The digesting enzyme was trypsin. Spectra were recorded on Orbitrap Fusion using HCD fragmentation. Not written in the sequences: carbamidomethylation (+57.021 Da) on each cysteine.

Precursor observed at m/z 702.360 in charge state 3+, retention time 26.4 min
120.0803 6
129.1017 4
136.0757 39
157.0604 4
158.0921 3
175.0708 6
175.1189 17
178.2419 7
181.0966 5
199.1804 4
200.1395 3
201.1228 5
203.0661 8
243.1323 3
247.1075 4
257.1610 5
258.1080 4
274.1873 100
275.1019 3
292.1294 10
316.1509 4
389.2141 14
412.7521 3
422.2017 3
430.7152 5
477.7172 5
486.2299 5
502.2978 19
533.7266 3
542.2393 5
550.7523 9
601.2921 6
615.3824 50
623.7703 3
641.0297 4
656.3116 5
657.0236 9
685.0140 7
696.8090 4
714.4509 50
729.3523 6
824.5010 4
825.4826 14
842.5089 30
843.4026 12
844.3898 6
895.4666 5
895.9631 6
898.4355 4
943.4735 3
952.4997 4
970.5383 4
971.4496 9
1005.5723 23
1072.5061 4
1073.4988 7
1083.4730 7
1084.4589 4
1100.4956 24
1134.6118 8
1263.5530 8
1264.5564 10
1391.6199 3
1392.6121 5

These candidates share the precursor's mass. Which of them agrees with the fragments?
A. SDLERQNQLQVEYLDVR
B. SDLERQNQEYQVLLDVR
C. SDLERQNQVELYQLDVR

B

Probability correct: 99%
Fragment matches:
y1 175.1189
y2 274.1873
y3 389.2141
y4 502.2978
y5 615.3824
y6 714.4509
y7 842.5089
y8 1005.5723
y9 1134.6118
y14^2+ 895.4666
b2 203.0661
b3 316.1509
b5 601.2921
b6 729.3523
b7 843.4026
b7^2+ 422.2017
b8 971.4496
b8^2+ 486.2299
b9 1100.4956
b9^2+ 550.7523
b10 1263.5530
b11 1391.6199
y1-NH3 158.0921
y2-NH3 257.1610
y7-H2O 824.5010
y7-NH3 825.4826
y7-H2O^2+ 412.7521
b8-NH3^2+ 477.7172
b9-NH3 1083.4730
b9-NH3^2+ 542.2393
b10-NH3^2+ 623.7703
a2 175.0708
a9 1072.5061
int LE 243.1323
int QE 258.1080
int YQ 292.1294
imm Y 136.0757
y14^2+ isotope 895.9631
b10 isotope 1264.5564
b11 isotope 1392.6121